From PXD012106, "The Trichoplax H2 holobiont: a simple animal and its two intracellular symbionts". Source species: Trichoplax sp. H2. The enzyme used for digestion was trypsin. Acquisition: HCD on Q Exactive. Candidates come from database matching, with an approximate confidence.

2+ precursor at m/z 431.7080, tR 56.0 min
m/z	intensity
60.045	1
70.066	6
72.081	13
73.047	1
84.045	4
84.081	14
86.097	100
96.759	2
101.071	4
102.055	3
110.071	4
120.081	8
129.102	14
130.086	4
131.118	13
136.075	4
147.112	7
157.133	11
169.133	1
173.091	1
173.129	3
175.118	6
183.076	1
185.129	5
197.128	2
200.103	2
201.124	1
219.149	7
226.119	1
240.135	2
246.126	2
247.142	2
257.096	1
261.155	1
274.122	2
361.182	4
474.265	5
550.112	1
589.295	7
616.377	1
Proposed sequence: LC[+57.0215]DIGER - 90%
Error: -0.0 ppm
Backbone bonds with an ion: 4 of 6
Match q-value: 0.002
Precursor neutral mass: 861.401 Da
Peaks accounted for:
175.12  y1
361.18  y3
474.27  y4
589.30  y5
274.12  b2
246.13  a2
84.05  E-18 immonium
86.10  L/I immonium
102.06  E immonium